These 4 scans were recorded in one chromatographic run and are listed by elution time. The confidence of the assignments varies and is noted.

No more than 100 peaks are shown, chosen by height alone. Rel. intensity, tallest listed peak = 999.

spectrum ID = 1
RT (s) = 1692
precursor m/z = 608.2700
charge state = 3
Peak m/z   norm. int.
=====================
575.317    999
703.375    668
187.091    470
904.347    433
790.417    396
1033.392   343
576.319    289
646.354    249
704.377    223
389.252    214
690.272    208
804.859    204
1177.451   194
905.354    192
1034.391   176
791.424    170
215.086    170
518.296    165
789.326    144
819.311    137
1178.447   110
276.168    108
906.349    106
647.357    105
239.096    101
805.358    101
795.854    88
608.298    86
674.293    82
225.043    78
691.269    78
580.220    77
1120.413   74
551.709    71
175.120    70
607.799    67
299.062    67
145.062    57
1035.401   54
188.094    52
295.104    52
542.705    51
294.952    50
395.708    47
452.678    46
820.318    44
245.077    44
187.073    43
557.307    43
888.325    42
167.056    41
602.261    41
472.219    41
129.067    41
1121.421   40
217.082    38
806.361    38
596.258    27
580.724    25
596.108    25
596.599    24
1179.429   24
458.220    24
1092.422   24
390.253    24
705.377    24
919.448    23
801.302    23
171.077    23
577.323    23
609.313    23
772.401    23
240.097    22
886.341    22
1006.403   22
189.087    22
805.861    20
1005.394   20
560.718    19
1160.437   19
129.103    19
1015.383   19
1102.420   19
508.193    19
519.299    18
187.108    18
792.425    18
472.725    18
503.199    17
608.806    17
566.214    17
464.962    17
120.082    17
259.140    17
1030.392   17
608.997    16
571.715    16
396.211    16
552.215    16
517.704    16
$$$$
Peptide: [Acetyl]-NWDTSGSELSEGELEK
Confidence in the match: very low
Alternative assignments: NWDTSGSELSEGELEK[Acetyl] (very low)
Peaks accounted for (best match):
129.067  a1
129.103  y1-H2O
602.261  p-H2O³⁺
1015.383  b9-NH3
1102.420  b10-NH3

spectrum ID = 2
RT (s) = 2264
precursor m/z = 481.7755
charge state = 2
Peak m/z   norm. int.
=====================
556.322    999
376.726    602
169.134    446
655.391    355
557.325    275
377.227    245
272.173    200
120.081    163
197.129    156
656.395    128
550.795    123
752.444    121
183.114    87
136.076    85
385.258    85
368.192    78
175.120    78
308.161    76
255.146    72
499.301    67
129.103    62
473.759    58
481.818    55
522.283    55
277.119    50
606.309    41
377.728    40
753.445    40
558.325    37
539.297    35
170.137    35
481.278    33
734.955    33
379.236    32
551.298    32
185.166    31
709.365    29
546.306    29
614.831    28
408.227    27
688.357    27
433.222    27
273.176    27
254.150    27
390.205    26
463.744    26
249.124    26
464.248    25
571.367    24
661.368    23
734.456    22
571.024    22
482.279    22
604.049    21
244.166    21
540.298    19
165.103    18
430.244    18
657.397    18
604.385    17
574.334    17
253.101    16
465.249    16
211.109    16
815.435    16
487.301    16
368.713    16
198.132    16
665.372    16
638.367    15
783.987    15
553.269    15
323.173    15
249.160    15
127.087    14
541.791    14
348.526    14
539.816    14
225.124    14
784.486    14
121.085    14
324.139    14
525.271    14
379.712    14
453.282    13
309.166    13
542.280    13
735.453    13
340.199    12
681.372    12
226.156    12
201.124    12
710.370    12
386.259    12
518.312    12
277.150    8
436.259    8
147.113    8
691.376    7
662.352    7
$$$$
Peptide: [Gln->pyro-Glu]-QVPVGNIPR
Confidence in the match: high
Elemental formula: C43H71N13O12
Calculated monoisotopic mass: 961.5345 Da
Mass error: +2.0 ppm
Cleavages seen: 7 of 8
From protein: DNA replication licensing factor MCM7 (MCM7, P33993)
Protein positions: 243-251
Organism: Homo sapiens
Peaks accounted for:
169.134  internal VP-CO
170.137  internal VP-CO isotope
175.120  y1
183.114  a2
197.129  internal VP
198.132  internal VP isotope
211.109  b2
254.150  internal PVG
255.146  y2-NH3
272.173  y2
273.176  y2 isotope
308.161  b3
309.166  b3 isotope
368.192  internal PVGN
376.726  y7²⁺
377.227  y7²⁺ isotope
377.728  y7²⁺ 2nd isotope
385.258  y3
386.259  y3 isotope
390.205  b4-NH3
481.278  internal PVGNI
482.279  internal PVGNI isotope
499.301  y4
539.297  y5-NH3
540.298  y5-NH3 isotope
556.322  y5
557.325  y5 isotope
558.325  y5 2nd isotope
638.367  y6-NH3
655.391  y6
656.395  y6 isotope
657.397  y6 2nd isotope
691.376  b7
752.444  y7
753.445  y7 isotope

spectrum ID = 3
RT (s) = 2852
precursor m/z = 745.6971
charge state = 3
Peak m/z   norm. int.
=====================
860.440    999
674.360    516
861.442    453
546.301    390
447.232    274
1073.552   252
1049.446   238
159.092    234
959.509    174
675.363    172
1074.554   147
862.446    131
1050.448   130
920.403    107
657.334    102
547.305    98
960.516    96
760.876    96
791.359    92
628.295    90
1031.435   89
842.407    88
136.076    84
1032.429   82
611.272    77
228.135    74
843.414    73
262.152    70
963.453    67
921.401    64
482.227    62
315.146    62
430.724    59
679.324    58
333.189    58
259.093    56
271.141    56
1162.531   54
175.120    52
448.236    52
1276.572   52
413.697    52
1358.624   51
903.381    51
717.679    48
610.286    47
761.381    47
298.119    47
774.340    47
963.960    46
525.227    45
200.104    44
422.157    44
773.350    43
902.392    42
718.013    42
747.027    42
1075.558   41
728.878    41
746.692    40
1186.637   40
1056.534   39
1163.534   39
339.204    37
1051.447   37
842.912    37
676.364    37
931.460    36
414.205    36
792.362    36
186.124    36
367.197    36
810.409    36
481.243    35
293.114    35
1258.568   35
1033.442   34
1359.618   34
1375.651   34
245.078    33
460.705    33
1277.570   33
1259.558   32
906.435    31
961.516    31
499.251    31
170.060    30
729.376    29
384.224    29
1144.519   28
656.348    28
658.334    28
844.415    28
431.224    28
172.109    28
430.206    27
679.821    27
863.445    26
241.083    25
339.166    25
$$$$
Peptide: QAALDEYEELNVWQVNASR
Confidence in the match: high
Elemental formula: C97H147N27O34
Calculated monoisotopic mass: 2234.0604 Da
Mass error: +4.1 ppm
Cleavages seen: 17 of 18
From protein: DNA replication licensing factor MCM7 (MCM7, P33993)
Protein positions: 695-713
Organism: Homo sapiens
Peaks accounted for:
136.076  imm. Y
159.092  imm. W
172.109  a2
175.120  y1
200.104  b2
228.135  internal LN
241.083  internal EE-H2O
245.078  internal DE
259.093  internal EE
262.152  y2
271.141  b3
293.114  internal EY
315.146  internal WQ
333.189  y3
367.197  b4-NH3
384.224  b4
422.157  internal EYE
430.206  y4-NH3
430.724  y7²⁺
431.224  y7²⁺ isotope
447.232  y4
448.236  y4 isotope
481.243  b5-H2O
482.227  b5-NH3
499.251  b5
546.301  y5
547.305  y5 isotope
610.286  b6-H2O
611.272  b6-NH3
628.295  b6
656.348  y6-H2O
657.334  y6-NH3
658.334  y6-NH3 isotope
674.360  y6
675.363  y6 isotope
676.364  y6 2nd isotope
773.350  b7-H2O
774.340  b7-NH3
791.359  b7
792.362  b7 isotope
860.440  y7
861.442  y7 isotope
862.446  y7 2nd isotope
863.445  y7 3rd isotope
902.392  b8-H2O
903.381  b8-NH3
920.403  b8
921.401  b8 isotope
959.509  y8
960.516  y8 isotope
961.516  y8 2nd isotope
1031.435  b9-H2O
1049.446  b9
1050.448  b9 isotope
1051.447  b9 2nd isotope
1056.534  y9-NH3
1073.552  y9
1074.554  y9 isotope
1075.558  y9 2nd isotope
1144.519  b10-H2O
1162.531  b10
1163.534  b10 isotope
1186.637  y10
1258.568  b11-H2O
1276.572  b11
1277.570  b11 isotope
1358.624  b12-NH3
1359.618  b12-NH3 isotope
1375.651  b12

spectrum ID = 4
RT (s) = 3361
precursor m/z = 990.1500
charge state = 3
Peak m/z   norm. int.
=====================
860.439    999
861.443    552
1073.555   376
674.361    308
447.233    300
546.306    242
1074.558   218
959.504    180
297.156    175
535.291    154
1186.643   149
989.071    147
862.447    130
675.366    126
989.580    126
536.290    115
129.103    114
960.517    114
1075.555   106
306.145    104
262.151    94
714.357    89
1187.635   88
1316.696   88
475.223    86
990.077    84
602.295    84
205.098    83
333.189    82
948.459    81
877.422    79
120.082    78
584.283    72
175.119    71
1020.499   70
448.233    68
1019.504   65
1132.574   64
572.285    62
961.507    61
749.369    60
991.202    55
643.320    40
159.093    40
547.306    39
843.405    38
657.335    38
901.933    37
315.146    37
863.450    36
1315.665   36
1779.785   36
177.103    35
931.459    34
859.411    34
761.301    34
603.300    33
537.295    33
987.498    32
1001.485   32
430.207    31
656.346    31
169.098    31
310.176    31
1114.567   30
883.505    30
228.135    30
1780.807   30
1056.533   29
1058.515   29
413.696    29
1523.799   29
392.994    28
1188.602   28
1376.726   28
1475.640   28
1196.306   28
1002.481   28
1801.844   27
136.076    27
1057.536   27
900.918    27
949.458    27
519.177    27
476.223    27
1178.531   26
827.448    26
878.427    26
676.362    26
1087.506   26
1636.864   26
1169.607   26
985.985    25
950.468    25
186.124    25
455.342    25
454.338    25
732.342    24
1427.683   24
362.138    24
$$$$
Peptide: [Acetyl]-FTPAQFQAALDEYEELNVWQVNASR
Confidence in the match: fairly high
Elemental formula: C134H194N34O43
Calculated monoisotopic mass: 2967.4039 Da
Mass error: +8.2 ppm
Cleavages seen: 11 of 24
From protein: DNA replication licensing factor MCM7 (MCM7, P33993)
Protein positions: 689-713
Organism: Homo sapiens
Peaks accounted for:
120.082  imm. F
136.076  imm. Y
159.093  imm. W
169.098  internal PA
175.119  y1
228.135  internal LN
262.151  y2
297.156  internal PAQ
315.146  internal WQ
333.189  y3
430.207  y4-NH3
447.233  y4
448.233  y4 isotope
546.306  y5
547.306  y5 isotope
572.285  internal PAQFQ
643.320  internal PAQFQA
656.346  y6-H2O
657.335  y6-NH3
674.361  y6
675.366  y6 isotope
714.357  y12-NH3²⁺
843.405  y7-NH3
860.439  y7
861.443  y7 isotope
862.447  y7 2nd isotope
863.450  y7 3rd isotope
959.504  y8
1056.533  y9-NH3
1057.536  y9-NH3 isotope
1073.555  y9
1074.558  y9 isotope
1075.555  y9 2nd isotope
1169.607  y10-NH3
1186.643  y10
1315.665  y11
1427.683  y12-NH3

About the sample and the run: Derived from Homo sapiens. Fragmentation used: HCD.